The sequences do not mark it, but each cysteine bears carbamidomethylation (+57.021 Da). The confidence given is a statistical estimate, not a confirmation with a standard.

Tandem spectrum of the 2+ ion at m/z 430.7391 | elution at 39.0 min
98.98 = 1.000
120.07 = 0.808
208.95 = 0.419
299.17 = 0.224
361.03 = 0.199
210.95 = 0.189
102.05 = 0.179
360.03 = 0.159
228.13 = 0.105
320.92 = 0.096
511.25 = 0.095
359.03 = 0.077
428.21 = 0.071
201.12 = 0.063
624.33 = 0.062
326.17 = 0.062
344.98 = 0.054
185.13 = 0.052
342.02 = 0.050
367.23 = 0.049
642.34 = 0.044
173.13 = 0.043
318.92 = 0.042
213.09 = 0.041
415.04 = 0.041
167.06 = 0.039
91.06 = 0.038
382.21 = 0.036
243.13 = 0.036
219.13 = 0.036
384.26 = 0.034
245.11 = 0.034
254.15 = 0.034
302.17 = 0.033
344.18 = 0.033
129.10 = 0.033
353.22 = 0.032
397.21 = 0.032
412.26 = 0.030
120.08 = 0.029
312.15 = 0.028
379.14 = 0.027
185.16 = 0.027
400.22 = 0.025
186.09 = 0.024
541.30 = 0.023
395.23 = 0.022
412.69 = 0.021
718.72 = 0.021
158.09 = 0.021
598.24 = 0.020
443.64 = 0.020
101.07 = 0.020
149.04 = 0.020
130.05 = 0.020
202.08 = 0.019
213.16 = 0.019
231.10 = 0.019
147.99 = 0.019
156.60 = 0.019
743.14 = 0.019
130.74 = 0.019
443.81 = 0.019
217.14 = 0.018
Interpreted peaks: 102.05 (y1-H2O), 120.07 (y1), 201.12 (y2-H2O), 219.13 (y2), 228.13 (b2), 299.17 (b3), 302.17 (y3-H2O), 326.17 (LET-H2O internal), 344.18 (LET internal), 384.26 (a4), 395.23 (b4-NH3), 412.26 (b4), 428.21 (NALE internal), 541.30 (b5), 624.33 (b6-H2O), 642.34 (b6)
Suggested sequence: INALETVT 99%
Molecular formula: C37H65N9O14; Calculated monoisotopic mass: 859.4651 Da; Precursor mass error: -1.7 ppm; Cleavages seen: 6 of 7

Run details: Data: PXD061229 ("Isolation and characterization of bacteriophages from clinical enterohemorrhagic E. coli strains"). Eight temperate bacteriophages isolated from clinical enterohemorrhagic E. coli isolates were characterized by genome sequencing, electron microscopy and receptor identification. Proteomics of CsCl-purified phage particles confirmed which predicted phage proteins are present in the virions. Each run is one purified phage. Recorded for this sample: organism: Escherichia phage; strain: phi419; material: CsCl-purified phage particles; shiga toxin gene: stx2a present. Digested with trypsin. Setup: Orbitrap Fusion Lumos, HCD.